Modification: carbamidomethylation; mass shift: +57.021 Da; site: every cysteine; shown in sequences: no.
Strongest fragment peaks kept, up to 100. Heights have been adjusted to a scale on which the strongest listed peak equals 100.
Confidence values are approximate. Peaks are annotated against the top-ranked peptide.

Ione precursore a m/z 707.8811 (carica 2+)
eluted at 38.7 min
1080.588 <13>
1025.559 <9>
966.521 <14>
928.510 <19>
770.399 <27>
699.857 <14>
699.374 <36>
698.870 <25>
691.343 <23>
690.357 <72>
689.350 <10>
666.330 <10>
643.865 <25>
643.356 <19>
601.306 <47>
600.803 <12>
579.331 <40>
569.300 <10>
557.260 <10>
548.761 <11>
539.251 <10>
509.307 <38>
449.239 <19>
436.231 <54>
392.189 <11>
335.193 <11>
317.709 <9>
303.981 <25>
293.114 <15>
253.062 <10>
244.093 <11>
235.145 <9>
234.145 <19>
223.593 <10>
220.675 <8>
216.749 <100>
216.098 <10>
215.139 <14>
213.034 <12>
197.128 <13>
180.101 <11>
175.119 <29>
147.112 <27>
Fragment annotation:
* 147.11 = y1
* 215.14 = a2
* 234.15 = y2
* 335.19 = y3
* 449.24 = y4
* 643.36 = y11²⁺
* 698.87 = p-H2O²⁺
* 699.37 = p-NH3²⁺
* 770.40 = b6
* 966.52 = b8
* 1080.59 = b9
Best match: EIREELPVNTSK
ID confidence: 99%
Alternative assignments: none
Modified residues: none
Formula: C60H103N17O22
Mass error: +0.9 ppm
Intensity explained: 24%
Protein's organism: Bos taurus
Order taken from the database: I2-L6, P7-V8

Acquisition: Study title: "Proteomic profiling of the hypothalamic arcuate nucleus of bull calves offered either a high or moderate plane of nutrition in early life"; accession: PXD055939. Sampled organism(s): Bos taurus. The sample: material: hypothalamic arcuate nucleus. Proteins were proteolysed with trypsin. Instrument: Q Exactive HF (fragmentation by HCD).